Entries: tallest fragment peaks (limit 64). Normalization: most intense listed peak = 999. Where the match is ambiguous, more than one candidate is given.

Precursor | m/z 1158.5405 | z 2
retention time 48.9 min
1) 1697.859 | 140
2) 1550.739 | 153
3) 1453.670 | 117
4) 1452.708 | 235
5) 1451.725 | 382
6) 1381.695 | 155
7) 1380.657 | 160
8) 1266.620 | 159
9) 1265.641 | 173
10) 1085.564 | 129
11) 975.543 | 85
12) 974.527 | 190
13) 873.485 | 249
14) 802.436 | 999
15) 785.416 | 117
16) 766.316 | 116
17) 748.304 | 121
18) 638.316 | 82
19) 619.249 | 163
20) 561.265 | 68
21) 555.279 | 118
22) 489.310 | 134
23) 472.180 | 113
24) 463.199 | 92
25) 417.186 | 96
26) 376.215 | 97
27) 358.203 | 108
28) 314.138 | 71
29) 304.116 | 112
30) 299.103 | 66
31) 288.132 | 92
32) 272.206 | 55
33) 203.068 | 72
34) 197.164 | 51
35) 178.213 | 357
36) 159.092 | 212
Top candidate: SDTWEFVADYQTAPSELQTK
Chance of being right: 99%
Molecular formula: C103H150N24O37
Calculated monoisotopic mass: 2315.0594 Da
Mass error: +3.1 ppm
Intensity explained: 72%
Bonds covered: 12 of 19
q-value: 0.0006
From protein: Uncharacterized protein (I4F81_003668, A0ACC3BTQ0)
Location: 166-185
Precursor neutral mass: 2315.066 Da
Residues whose order the peaks leave open: S1-D2, W4-E5, Y10-Q11, P14-E16, Q18-K20
Peaks accounted for:
m/z 159.09: imm W
m/z 203.07: b2
m/z 304.12: b3
m/z 314.14: int. PSE
m/z 358.20: y3-H2O
m/z 376.22: y3
m/z 463.20: int. WEF
m/z 472.18: b4-H2O
m/z 489.31: y4
m/z 555.28: int. PSELQ
m/z 619.25: b5
m/z 748.30: b6-H2O
m/z 766.32: b6
m/z 785.42: y7-NH3
m/z 802.44: y7
m/z 873.49: y8
m/z 974.53: y9
m/z 1085.56: y10-NH3
m/z 1265.64: y11
m/z 1380.66: y12
m/z 1451.73: y13
m/z 1550.74: y14
m/z 1697.86: y15

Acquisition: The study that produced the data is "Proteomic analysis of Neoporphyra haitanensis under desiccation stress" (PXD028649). Source species: Pyropia haitanensis. The study asks how the intertidal red alga Neoporphyra haitanensis responds at the protein level to desiccation and rehydration cycling. Thalli were air-dried to set relative water contents and then rehydrated. These runs compare fully hydrated thalli with thalli dried to 5% relative water content, using label-free proteomics. Sample details: material: thalli; treatment: hydrated (control). The peptides result from digestion with trypsin. Setup: Orbitrap Fusion Lumos, HCD.